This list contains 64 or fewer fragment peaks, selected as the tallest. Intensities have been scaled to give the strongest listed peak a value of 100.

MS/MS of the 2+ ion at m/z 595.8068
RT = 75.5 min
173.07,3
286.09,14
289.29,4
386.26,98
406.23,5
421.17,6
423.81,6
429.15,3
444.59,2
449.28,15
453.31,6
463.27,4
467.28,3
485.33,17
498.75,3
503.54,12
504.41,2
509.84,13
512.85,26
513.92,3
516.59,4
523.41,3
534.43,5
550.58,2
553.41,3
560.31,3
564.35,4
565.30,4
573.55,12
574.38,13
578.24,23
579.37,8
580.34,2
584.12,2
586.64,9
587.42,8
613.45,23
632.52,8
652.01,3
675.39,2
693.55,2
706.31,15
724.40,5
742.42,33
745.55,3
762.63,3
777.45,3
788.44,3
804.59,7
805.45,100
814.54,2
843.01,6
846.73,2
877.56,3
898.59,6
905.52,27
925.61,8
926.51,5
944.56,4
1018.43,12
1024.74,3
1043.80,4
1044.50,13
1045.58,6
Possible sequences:
- [+43.0058]-ELYEQVPAAK | 0.90
PTMs: carbamylation on the N-terminus
Chemical formula: C53H83N13O18
Error: +1.0 ppm
Backbone bonds with an ion: 8 of 9
Organism: Bacillus subtilis
Neutral mass: 1189.599 Da
Assigned peaks:
173.07	b1
286.09	b2
289.29	y3
386.26	y4
421.17	a3
449.28	b3
453.31	y8^2
467.28	y5-18
485.33	y5
509.84	y9^2
560.31	b4-18
578.24	b4
579.37	b4+i
586.64	precursor-18^2
613.45	y6
706.31	b5
724.40	y7-18
742.42	y7
788.44	b6-17
805.45	b6
905.52	y8
1018.43	y9
1044.50	b9
1045.58	b9+i

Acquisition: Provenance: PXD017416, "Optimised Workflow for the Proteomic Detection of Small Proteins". Sample from Bacillus subtilis subsp. subtilis str. 168. Conditions of this sample: strain: 168 trp+; material: cells; extract: Lys-C digest; method: LTQ Orbitrap Elite, CID. Note that fragmentation was by CID. Fragment masses are of low resolution, good to about 0.5 m/z.